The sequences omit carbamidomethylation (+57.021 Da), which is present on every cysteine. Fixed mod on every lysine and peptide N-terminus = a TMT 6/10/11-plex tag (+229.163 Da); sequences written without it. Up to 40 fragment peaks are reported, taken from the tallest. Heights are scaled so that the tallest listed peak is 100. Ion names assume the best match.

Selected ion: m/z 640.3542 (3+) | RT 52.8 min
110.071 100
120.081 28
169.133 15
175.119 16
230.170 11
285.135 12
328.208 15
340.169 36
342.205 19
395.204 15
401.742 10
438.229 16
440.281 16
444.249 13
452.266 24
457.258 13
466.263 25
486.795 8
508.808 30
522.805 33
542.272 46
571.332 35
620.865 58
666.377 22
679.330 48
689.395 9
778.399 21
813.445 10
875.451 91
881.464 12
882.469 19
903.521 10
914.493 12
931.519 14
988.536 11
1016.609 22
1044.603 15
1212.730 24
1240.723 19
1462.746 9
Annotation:
175.119: y1
395.204: y3
542.272: y4
679.330: y5
340.169: y5^2
778.399: y6
875.451: y7
438.229: y7^2
988.536: y8
1462.746: y12
342.205: b4^2
931.519: b6
466.263: b6^2
1044.603: b7
522.805: b7^2
571.332: b8^2
1240.723: b9
620.865: b9^2
689.395: b10^2
440.281: b2-NH3
666.377: b4-NH3
813.445: b5-NH3
914.493: b6-NH3
457.258: b6-H2O^2
903.521: a6
1016.609: a7
1212.730: a9
285.135: int(HF)
110.071: imm(H)
120.081: imm(F)
230.170: cleaved tag
Possible sequences:
1) ARPEFTLPVHFYGR (0.99)
PTMs: only the fixed ones
Theoretical neutral mass: 1918.0416 Da
Error: -0.5 ppm
Intensity explained: 85%
Bonds covered: 9 of 13
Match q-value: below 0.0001
Stretches of unproven order: A1-R2, P3-E4, F5-T6, Y12-G13

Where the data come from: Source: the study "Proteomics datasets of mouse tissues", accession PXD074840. Source organism: Mus musculus. Sample details: strain: C57BL/6N; sex: male and female mixed in TMT set. The digest was prepared with trypsin. Measured on Orbitrap Exploris 240 (HCD).